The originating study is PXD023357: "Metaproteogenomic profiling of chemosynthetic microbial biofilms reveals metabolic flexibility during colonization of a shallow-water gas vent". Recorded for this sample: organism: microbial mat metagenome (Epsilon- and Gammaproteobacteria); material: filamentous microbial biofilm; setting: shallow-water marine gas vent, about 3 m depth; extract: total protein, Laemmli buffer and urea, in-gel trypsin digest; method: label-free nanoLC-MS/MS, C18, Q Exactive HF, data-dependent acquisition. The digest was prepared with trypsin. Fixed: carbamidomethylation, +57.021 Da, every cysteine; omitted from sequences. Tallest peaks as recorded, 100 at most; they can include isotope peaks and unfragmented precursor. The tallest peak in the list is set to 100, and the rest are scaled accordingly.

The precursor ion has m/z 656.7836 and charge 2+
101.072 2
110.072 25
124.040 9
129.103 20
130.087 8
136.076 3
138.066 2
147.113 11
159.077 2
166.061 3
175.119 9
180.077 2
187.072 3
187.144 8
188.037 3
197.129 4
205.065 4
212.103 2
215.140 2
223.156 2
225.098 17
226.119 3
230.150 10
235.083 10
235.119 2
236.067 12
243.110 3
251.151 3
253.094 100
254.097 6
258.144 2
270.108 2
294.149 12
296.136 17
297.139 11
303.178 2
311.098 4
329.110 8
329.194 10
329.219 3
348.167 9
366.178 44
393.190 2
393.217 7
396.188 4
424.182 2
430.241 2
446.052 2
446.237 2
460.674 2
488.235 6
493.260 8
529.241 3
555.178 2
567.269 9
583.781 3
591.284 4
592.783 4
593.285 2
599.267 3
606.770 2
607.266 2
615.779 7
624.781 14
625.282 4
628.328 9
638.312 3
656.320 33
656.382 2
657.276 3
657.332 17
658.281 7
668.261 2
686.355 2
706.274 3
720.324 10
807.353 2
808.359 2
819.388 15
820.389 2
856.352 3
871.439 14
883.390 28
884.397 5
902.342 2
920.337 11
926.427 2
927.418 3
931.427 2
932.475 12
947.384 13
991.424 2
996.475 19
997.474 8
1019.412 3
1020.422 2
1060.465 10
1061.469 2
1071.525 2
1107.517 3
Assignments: y1 at 147.11; y2 at 294.15; y3 at 393.22; y7 at 947.38; y8 at 1060.47; y9^2+ at 599.27; b2 at 253.09; b3 at 366.18; b4 at 529.24; b7 at 920.34; b7^2+ at 460.67; b8 at 1019.41; y1-H2O at 129.10; y1-NH3 at 130.09; y2-CH4SO at 230.15; y3-CH4SO at 329.22; y5-CH4SO at 591.28; y6-CH4SO at 720.32; y7-CH4SO at 883.39; y8-CH4SO at 996.48; y9-CH4SO^2+ at 567.27; b2-H2O at 235.08; b3-H2O at 348.17; b7-CH4SO at 856.35; b7-H2O at 902.34; a2 at 225.10; a8 at 991.42; parent-CH4SO^2+ at 624.78; int. HL-CO at 223.16; int. HL at 251.15; int. YEM[Oxidation]D at 555.18; Imm-H at 110.07; Imm-Y at 136.08; b2 M+1 at 254.10; parent-CH4SO^2+ M+1 at 625.28; y7-CH4SO M+1 at 884.40; y8-CH4SO M+1 at 997.47; b8 M+1 at 1020.42; y8 M+1 at 1061.47
Likeliest peptide: DHLYEM[Oxidation]DVM[Oxidation]K
How sure: near certain
Modifications: oxidation on M6 and oxidation on M9 | Formula: C55H85N13O20S2 | Precursor error: +3.9 ppm | Cleavages seen: 7 of 9 | Measured neutral mass: 1311.553 Da